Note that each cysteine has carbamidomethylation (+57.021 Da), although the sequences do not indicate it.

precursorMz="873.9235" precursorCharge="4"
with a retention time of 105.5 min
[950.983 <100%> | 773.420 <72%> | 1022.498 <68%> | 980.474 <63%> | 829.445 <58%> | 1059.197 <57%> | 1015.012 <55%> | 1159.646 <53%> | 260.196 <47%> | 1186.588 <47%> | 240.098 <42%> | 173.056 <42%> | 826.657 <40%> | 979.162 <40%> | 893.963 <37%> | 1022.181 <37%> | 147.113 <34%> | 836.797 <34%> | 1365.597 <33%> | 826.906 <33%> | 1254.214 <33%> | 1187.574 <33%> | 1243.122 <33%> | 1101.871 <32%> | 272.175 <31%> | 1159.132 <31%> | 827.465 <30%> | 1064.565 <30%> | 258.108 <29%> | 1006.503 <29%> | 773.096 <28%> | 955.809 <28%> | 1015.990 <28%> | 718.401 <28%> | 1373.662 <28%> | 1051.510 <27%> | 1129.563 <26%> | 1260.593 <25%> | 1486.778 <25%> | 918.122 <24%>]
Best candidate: [+43.0058]-EQQEAIEHIDEVQNEIDRLNEQASEEILK (highly likely, 90%)
PTMs: carbamylation on the N-terminus; Molecular formula: C145H234N42O58; Calculated monoisotopic mass: 3491.6652 Da; Precursor error: -0.1 ppm; Matched intensity: 46%; Cleavages seen: 13 of 28; From protein: Protein SET (SET, Q01105); Protein positions: 40-68; Protein's organism: Homo sapiens; Residues whose order the peaks leave open: A5-H8, D10-E11, I16-A23, S24-I27
Annotation: y1 at 147.11, b1 at 173.06, int. QE-H2O at 240.10, int. QE at 258.11, y2 at 260.20, y6 at 718.40, y14^2 at 829.45, y15^2 at 893.96, y16^2 at 950.98, y25^3 at 979.16, y17-NH3^2 at 1006.50, y17^2 at 1015.01, y26^3 at 1022.18, y18^2 at 1064.57, y20^2 at 1186.59, y21^2 at 1243.12, b11 at 1365.60

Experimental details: Origin (species): Homo sapiens. Sample details: strain: NB4; material: cells; medium: RPMI-1640; method: label-free nanoLC-MS/MS, Q Exactive, Top10 HCD. The sample was digested using trypsin. Fragmentation technique: HCD.